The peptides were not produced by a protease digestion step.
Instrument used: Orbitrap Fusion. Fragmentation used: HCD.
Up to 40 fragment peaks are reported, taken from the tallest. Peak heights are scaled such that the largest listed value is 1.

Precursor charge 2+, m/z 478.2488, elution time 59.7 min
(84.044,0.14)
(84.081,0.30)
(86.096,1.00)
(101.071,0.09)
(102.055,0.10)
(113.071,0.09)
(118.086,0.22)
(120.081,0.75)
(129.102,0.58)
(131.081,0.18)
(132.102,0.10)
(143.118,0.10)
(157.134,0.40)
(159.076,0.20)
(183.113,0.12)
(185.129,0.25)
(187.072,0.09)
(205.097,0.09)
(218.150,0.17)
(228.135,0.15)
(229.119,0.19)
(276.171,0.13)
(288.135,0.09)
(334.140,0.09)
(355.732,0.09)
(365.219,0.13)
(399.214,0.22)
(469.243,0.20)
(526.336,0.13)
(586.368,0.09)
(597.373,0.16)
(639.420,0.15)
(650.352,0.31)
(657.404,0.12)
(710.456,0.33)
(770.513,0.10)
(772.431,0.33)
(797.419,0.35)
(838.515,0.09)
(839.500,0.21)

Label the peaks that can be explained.
y2 218.150
y3 365.219
y6 650.352
y7 797.419
y7 2+ 399.214
b2 159.076
b3-H2O 288.135
a2 131.081
precursor-H2O 2+ 469.243
int(FGE) 334.140
imm(E-H2O) 84.044
imm(K-NH3) 84.081
imm(E) 102.055
imm(F) 120.081

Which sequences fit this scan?
GTFGEVFKA, confident
Probably mixed in: KVANIIAEV, charge 2, m/z 478.79; its peaks: y1 118.086, b5 526.336, b6 639.420, b7 710.456, b8 839.500